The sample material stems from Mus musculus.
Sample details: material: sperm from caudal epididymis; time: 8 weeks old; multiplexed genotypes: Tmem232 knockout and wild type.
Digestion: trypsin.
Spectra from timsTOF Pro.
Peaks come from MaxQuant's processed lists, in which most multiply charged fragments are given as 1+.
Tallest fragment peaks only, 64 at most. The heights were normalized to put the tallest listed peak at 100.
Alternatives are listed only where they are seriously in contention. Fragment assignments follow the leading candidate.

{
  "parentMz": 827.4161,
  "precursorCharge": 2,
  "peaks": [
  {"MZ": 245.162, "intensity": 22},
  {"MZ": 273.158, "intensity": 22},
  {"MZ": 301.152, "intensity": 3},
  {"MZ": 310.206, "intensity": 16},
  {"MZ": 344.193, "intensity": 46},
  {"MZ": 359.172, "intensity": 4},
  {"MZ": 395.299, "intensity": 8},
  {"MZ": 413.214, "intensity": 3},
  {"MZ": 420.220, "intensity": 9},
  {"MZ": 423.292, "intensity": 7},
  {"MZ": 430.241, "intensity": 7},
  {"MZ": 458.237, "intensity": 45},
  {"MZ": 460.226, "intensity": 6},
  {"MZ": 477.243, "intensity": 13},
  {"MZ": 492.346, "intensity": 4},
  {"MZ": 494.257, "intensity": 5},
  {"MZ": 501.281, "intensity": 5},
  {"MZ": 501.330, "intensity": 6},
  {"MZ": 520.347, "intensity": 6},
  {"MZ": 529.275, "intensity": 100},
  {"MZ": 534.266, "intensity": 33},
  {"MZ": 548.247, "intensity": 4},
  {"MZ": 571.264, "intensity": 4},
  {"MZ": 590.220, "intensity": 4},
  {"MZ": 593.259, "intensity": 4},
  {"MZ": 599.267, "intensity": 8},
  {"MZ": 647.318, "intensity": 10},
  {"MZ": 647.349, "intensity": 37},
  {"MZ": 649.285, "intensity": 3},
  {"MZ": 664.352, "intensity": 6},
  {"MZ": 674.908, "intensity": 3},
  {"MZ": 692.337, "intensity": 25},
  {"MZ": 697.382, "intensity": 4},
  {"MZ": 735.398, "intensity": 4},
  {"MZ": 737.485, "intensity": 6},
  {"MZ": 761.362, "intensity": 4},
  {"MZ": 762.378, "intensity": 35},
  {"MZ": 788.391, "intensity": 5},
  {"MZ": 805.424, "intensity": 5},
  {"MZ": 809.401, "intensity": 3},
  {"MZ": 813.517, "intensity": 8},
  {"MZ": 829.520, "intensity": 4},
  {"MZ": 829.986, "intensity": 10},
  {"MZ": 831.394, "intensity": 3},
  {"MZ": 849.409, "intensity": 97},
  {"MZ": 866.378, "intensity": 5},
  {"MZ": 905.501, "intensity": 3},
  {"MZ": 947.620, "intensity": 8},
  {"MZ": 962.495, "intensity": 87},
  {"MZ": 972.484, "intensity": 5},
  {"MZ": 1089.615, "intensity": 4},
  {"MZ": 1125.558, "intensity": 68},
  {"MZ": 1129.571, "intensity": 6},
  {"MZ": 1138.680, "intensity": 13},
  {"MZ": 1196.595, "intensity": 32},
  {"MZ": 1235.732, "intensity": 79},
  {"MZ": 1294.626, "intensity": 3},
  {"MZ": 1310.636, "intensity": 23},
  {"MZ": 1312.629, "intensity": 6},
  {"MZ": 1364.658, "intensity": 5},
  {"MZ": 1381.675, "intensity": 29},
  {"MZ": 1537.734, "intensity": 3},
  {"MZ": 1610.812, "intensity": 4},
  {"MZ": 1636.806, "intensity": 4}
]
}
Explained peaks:
a2	245.16
b2	273.16
b3	344.19
y3	420.22
a4	430.24
b4	458.24
y4-NH3	460.23
y4	477.24
a5	501.28
b5	529.28
y5	534.27
y6	647.35
b6	692.34
y7	762.38
b7-NH3	788.39
b7	805.42
y8-H2O	831.39
y8	849.41
y9	962.50
y10	1125.56
y11	1196.60
y12	1310.64
y13-NH3	1364.66
y13	1381.68
Rank 1: (+26.02)-VFANAYLSDLGGC(+57.02)IK
Estimated confidence: highly likely
Alternative assignments: nothing close
PTMs: an acetaldehyde adduct on the N-terminus and carbamidomethylation on C13; Theoretical neutral mass: 1652.8232 Da; Protein match: Aldehyde dehydrogenase 1A1 (Aldh1a1, P24549); Residues: 114-128; Measured neutral mass: 1652.818 Da; Order not fixed by the main ion series: V1-F2, C13-K15